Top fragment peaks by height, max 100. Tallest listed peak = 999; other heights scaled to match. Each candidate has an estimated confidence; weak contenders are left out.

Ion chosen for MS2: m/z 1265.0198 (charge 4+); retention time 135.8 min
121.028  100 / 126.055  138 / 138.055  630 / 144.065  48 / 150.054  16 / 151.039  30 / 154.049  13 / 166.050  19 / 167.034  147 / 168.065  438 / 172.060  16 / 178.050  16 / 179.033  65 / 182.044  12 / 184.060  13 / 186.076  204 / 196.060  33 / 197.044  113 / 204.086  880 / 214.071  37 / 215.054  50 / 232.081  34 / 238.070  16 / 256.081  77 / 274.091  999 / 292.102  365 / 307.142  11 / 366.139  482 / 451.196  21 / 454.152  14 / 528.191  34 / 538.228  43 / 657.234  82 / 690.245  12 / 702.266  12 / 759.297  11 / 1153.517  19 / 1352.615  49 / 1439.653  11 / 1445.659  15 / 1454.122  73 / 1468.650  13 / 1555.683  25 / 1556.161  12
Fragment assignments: -
Top candidate: unknown
Precursor neutral mass: 5056.050 Da

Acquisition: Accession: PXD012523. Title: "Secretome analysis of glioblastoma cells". Source species: Homo sapiens. Conditions of this sample: strain: LN308 glioblastoma cell line; material: conditioned medium (secretome); medium: serum-free DMEM; extract: ethanol-precipitated proteins, tryptic digest. The proteins were cleaved with trypsin. MS/MS on Q Exactive, fragmentation by HCD.